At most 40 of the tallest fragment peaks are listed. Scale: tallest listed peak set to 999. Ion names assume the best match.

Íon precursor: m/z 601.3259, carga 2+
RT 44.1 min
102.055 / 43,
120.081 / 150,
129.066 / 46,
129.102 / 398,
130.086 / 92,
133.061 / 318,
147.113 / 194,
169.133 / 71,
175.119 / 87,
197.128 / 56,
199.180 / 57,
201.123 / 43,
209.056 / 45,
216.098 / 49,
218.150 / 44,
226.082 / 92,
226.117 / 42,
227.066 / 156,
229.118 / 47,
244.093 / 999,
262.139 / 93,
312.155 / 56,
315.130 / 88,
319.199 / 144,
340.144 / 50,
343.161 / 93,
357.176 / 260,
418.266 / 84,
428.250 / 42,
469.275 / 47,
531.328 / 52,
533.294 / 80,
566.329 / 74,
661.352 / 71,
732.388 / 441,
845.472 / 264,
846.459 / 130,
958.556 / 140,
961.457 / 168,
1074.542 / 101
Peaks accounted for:
y1	147.113
y2	218.150
y3	319.199
y4	418.266
y5	533.294
y6	661.352
y7	732.388
y8	845.472
y9	958.556
b2	244.093
b3	357.176
y1-H2O	129.102
y1-NH3	130.086
y2-NH3	201.123
b2-H2O	226.082
b2-NH3	227.066
a2	216.098
internal AQD	315.130
internal QDV	343.161
Interpretation: DQLIAQDVTAK (prob. 99%)
Calculated monoisotopic mass: 1200.6350 Da; Precursor error: +1.9 ppm; Explained intensity: 68%; Protein's organism: Homo sapiens; Order not shown by the fragments: D1-Q2

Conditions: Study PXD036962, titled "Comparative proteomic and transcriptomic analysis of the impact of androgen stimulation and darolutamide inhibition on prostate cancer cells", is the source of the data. Organism of origin: Homo sapiens. Sample details: strain: VCaP; material: prostate cancer cell line. Protease used: trypsin. MS/MS on Q Exactive Plus, fragmentation by HCD.